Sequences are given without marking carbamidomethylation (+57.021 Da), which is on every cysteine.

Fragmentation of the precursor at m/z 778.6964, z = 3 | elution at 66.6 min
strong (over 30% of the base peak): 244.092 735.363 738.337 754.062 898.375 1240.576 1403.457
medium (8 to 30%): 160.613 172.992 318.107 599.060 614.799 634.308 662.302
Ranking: {"TGAIHEECPVNDYITDRESK": "high, 90%"}
Mods: only the fixed ones; Monoisotopic mass: 2333.0594 Da; Matched intensity: 51%; Cleavages seen: 5 of 19; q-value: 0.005; Source protein: Enhancing lycopene biosynthesis protein 2 (elb, Q6MQ93); Organism: Bdellovibrio bacteriovorus; Observed mass: 2333.067 Da
Fragment assignments: 634.308 [y5], 735.363 [y6], 738.337 [b7], 898.375 [b8], 1240.576 [y10]

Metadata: Sample details: organism: Bdellovibrio bacteriovorus; material: cells; extract: whole cell extract; method: Q Exactive, HCD, 120 min gradient. The peptides result from digestion with trypsin. Precursor fragmentation: HCD.